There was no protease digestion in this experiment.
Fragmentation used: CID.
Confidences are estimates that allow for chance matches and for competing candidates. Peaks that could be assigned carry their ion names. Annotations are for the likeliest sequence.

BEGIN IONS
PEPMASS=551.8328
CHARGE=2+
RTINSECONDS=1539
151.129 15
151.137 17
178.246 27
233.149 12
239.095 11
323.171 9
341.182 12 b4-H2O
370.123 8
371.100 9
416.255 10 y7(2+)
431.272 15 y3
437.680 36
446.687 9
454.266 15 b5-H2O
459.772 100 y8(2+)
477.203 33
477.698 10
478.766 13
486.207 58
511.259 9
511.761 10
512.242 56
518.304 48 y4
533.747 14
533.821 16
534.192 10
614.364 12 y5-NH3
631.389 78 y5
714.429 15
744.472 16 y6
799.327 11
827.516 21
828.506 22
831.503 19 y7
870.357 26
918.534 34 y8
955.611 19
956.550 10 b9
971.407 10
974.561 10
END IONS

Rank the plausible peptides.
1) ALSSIISRQK - secure, 99%

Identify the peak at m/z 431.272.
Peak m/z 431.272 -> y3: the last 3 residues (RQK), charge 1+.

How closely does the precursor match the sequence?
Using the theoretical m/z of 551.8326, one obtains an error of +0.4 ppm.

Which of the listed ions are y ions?
y3, y4, y5, y6, y7 and y8.